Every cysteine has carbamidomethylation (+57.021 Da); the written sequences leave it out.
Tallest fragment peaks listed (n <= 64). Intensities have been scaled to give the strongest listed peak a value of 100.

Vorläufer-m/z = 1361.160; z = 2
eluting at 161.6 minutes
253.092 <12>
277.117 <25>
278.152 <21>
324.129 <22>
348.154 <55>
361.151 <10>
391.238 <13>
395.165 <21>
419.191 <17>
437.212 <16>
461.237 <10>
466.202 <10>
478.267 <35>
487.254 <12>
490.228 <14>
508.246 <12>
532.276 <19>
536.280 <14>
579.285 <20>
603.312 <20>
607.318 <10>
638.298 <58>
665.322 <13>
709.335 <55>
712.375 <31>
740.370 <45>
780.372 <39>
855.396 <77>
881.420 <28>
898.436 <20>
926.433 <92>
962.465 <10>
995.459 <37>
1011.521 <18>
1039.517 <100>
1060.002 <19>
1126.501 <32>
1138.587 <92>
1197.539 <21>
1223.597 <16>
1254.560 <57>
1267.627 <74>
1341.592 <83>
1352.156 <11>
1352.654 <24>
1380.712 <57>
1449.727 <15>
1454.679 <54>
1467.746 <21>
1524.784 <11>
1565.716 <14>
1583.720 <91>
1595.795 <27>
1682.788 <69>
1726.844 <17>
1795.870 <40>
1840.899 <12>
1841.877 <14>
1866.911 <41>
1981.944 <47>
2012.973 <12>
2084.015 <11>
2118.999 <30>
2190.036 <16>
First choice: FEALAAHDALVELSGAMNTAACSLMK (0.99)
Formula: C116H189N31O38S3; Matched intensity: 92%; Cleavages seen: 23 of 25; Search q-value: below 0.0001; Organism: Mus musculus; Observed mass: 2720.305 Da; Order not shown by the fragments: F1-E2, M25-K26
Assignments: 1039.52 (b10), 1138.59 (b11), 926.43 (b9), 1583.72 (y15), 1341.59 (y13), 855.40 (b8), 1267.63 (b12), 1682.79 (y16), 638.30 (y5), 1254.56 (y12), 1380.71 (b13), 709.34 (y6), 348.15 (b3), 1454.68 (y14), 1981.94 (y19), 740.37 (b7), 1866.91 (y18), 1795.87 (y17), 780.37 (y7), 995.46 (y9), 478.27 (y4), 1126.50 (y10), 712.38 (a7), 2119.00 (y20), 881.42 (y8), 1595.80 (b16), 277.12 (b2), 1352.65 (p-18(2+) iso1), 324.13 (AHD internal), 1467.75 (b14), 395.17 (AAHD internal), 278.15 (y2), 1197.54 (y11), 603.31 (b6), 898.44 (y17(2+)), 532.28 (b5), 1060.00 (y20(2+)), 1011.52 (a10), 1726.84 (b17), 2190.04 (y21), 437.21 (HDAL internal), 1449.73 (b14-18), 1565.72 (y15-18), 391.24 (y3), 253.09 (HD internal), 1840.90 (b18), 2012.97 (b20), 2084.02 (b21), 1352.16 (p-18(2+)), 962.47 (b19-18(2+)), 461.24 (b4), 361.15 (CSL internal)

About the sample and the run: The sample was taken from Mus musculus. The digest was prepared with trypsin. Measured on Q Exactive Plus (HCD).